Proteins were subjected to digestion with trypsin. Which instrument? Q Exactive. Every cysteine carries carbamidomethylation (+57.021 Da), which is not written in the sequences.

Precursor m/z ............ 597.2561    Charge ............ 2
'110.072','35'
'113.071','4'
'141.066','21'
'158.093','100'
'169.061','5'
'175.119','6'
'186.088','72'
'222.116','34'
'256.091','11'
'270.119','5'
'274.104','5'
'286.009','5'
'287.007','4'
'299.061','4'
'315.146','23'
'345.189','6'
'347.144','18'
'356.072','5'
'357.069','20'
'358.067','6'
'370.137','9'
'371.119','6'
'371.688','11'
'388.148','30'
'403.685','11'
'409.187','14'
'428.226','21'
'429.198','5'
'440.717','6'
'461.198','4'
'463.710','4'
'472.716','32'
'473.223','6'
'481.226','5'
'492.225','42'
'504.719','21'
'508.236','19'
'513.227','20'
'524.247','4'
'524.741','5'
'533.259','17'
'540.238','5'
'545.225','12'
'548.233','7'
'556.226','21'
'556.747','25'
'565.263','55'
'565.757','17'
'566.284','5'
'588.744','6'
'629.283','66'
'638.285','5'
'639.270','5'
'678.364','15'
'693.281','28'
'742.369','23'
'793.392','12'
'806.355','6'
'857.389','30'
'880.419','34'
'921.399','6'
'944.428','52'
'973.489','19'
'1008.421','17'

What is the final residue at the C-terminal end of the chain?
R, arginine.

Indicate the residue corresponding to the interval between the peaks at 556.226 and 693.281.
Gap 137.055: histidine (H), residue mass 137.059.

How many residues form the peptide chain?
The peptide has 10 residues.

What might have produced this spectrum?
NASDIHM(+15.99)M(+15.99)SR
Confidence: 0.99
Lower-ranked matches: nothing close

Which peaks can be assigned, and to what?
110.072	immonium H
158.093	a2
169.061	b2-NH3
175.119	y1
186.088	b2
256.091	b3-NH3
274.104	ASD internal
315.146	y5-CH4SO²⁺
345.189	y3-CH4SO
347.144	y5²⁺
370.137	b4-H2O
371.119	b4-NH3
371.688	y6-CH4SO²⁺
388.148	b4
403.685	y6²⁺
409.187	y3
429.198	y7-CH4SO²⁺
461.198	y7²⁺
472.716	y8-CH4SO²⁺
492.225	y4-CH4SO
504.719	y8²⁺
508.236	y9-CH4SO²⁺
540.238	y9²⁺
545.225	IHM(+15.99)M(+15.99) internal
556.226	y4
588.744	p-NH3²⁺
629.283	y5-CH4SO
638.285	b6
693.281	y5
742.369	y6-CH4SO
806.355	y6
857.389	y7-CH4SO
921.399	y7
944.428	y8-CH4SO
1008.421	y8

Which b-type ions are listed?
b2, b4 and b6.

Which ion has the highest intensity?
The peak at m/z 158.093 is the ion a2, which here means the first 2 residues (NA), charge 1+, minus CO.

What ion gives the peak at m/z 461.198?
The signal at m/z 461.198 is annotated y7²⁺: the last 7 residues (DIHMMSR), charge 2+.